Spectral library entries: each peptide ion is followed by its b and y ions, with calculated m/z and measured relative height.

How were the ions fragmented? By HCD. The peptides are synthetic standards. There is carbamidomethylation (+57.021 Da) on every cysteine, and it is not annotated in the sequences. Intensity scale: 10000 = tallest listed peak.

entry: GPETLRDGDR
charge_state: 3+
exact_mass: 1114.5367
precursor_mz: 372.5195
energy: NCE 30
masses: [155.081,175.119,290.146,309.651,347.167,366.193,416.717,462.194,481.239,529.765]
heights: [1252,3193,154,210,1500,617,4253,903,10000,875]
ann: ["b2","y1","y2","y5++","y3","y6++","y7++","y4","y8++","y9++"]

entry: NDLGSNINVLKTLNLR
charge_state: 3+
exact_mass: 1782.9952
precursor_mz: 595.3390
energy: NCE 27
masses: [175.119,230.077,288.203,343.161,372.740,400.183,402.246,515.330,535.838,592.380,616.378,635.344,649.401,692.917,721.428,744.473,748.907,777.970,828.385,835.483,857.557,956.625,1070.668]
heights: [203,2452,188,1246,91,123,119,152,280,402,403,172,680,1511,10000,388,571,3838,246,529,568,113,313]
ann: ["y1","b2","y2","b3","y6++","b4","y3","y4","y9++","y10++","y5","b12++","y11++","y12++","y13++","y6","b14++","y14++","b8","y15++","y7","y8","y9"]

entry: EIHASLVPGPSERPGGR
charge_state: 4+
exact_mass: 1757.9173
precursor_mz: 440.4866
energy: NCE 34
masses: [175.119,226.119,243.134,271.662,285.819,336.183,337.177,379.699,380.193,386.215,428.225,451.230,456.736,505.262,506.271,538.262,542.316,651.346,750.414,855.443,912.465]
heights: [774,91,75,286,382,113,1504,374,873,789,2433,649,4719,10000,1234,1059,152,1027,279,55,78]
ann: ["y1","b4++","b2","y5++","y8+++","y6++","y10+++","y7++","b3","y4","y8++","b4","y9++","y10++","y15+++","b5","y5","b6","b7","y8","y9"]

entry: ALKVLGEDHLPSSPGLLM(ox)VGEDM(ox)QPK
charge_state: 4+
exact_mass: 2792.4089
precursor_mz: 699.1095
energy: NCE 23
masses: [147.113,185.128,244.166,372.224,382.168,410.679,412.292,460.213,482.265,482.267,501.272,519.260,525.376,533.731,538.809,538.966,576.661,590.273,625.673,630.851,634.286,646.815,658.696,674.367,677.703,711.440,720.717,723.852,751.404,763.329,807.946,820.351,850.757,859.410,864.488,919.419,938.006,987.540,1066.454,1076.610,1179.538,1347.727]
heights: [236,195,1377,188,83,513,234,2302,408,408,328,537,168,3792,1429,1124,3921,2052,9727,357,1362,155,1305,1023,707,129,172,247,3850,1771,9185,10000,150,573,6084,4248,4270,281,1696,197,172,128]
ann: ["y1","b2","y2","y3","y6++","y7++","b4","y8++","b14+++","b9++","b15+++","y4","b5","y9++","b10++","b16+++","b17+++","y10++","b18+++","b12++","y5","y11++","b19+++","b13++","b20+++","b7","b21+++","y13++","b15++","y6","b16++","y7","b24+++","y16++","b17++","y8","b18++","b19++","y9","b10","y10","b13"]

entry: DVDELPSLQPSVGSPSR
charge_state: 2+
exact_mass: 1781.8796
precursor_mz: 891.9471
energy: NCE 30
masses: [175.119,215.103,330.130,359.204,446.236,459.172,503.257,572.256,606.323,662.865,669.309,689.358,727.386,756.341,786.410,869.425,914.469,997.484,1027.553,1114.585,1211.638,1324.722]
heights: [318,894,1674,350,143,3372,853,720,1504,309,148,186,148,167,4668,181,1824,173,420,536,10000,426]
ann: ["y1","b2","b3","y3","y4","b4","y5","b5","y12++","y13++","b6","y7","y14++","b7","y8","b8","y9","b9","y10","y11","y12","y13"]

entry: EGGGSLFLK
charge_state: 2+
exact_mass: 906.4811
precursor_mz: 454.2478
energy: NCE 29
masses: [147.113,187.071,260.197,260.678,304.194,332.705,361.216,407.265,520.349,607.381,664.403,721.424,778.446]
heights: [10000,562,7427,128,542,662,203,9482,5117,4939,4048,4580,2576]
ann: ["y1","b2","y2","y4++","y5++","y6++","y7++","y3","y4","y5","y6","y7","y8"]

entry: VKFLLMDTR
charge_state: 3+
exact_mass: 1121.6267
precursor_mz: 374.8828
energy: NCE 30
masses: [175.119,196.100,228.171,261.621,276.167,375.239,391.194,488.323,512.286,522.234,601.407,748.402,895.471]
heights: [1103,23,430,159,10000,1381,3643,898,68,3279,363,404,291]
ann: ["y1","y3++","b2","y4++","y2","b3","y3","b4","y8++","y4","b5","y6","y7"]

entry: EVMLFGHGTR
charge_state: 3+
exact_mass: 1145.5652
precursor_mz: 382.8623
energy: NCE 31
masses: [175.119,229.118,235.627,264.138,276.167,333.188,337.672,360.159,394.214,459.734,470.247,527.268,674.337,787.421,918.461]
heights: [1160,446,7412,5801,468,6074,8511,54,3035,754,2257,10000,8823,1665,72]
ann: ["y1","b2","y4++","y5++","y2","y3","y6++","b3","y7++","y8++","y4","y5","y6","y7","y8"]

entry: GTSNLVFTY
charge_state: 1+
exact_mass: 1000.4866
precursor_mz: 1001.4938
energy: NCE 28
masses: [159.076,182.081,246.108,283.129,360.151,430.197,473.235,529.266,572.304,642.350,719.372,756.393,820.420]
heights: [588,182,85,2040,1932,1290,10000,854,8730,211,4026,159,2101]
ann: ["b2","y1","b3","y2","b4","y3","b5","y4","b6","y5","b7","y6","b8"]

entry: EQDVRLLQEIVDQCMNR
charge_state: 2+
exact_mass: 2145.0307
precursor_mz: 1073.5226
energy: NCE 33
masses: [175.119,258.108,289.162,628.305,708.292,823.319,837.924,887.459,922.387,944.972,1009.001,1035.471,1111.574,1164.514,1292.572,1323.727,1405.656,1438.754]
heights: [1610,208,171,209,5176,259,298,10000,228,278,1252,583,308,192,535,323,583,2153]
ann: ["y1","b2","y2","b5","y5","y6","y13++","y14++","y7","y15++","y16++","y8","b9","y9","y10","b11","y11","b12"]

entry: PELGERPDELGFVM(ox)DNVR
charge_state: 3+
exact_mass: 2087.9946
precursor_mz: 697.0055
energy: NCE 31
masses: [175.119,227.103,340.187,375.184,388.230,447.719,503.257,512.241,568.783,597.293,650.293,670.828,749.361,782.383,875.415,896.429,931.957,953.451,996.478,1023.474,1193.580,1195.578,1340.648]
heights: [1682,7222,1450,715,2003,656,642,1587,1059,2418,3657,1243,2249,700,6616,967,10000,2010,5859,1400,1365,784,986]
ann: ["y1","b2","b3","y6++","y3","b8++","y4","b9++","b10++","b11++","y5","b12++","y6","y13++","y15++","y7","y16++","y8","y17++","b9","b11","y10","b12"]

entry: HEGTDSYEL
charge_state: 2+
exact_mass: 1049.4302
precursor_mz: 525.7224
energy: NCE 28
masses: [132.102,261.145,267.109,540.205,627.237,790.300,919.343]
heights: [10000,616,1187,1824,7515,8379,8511]
ann: ["y1","y2","b2","b5","b6","b7","b8"]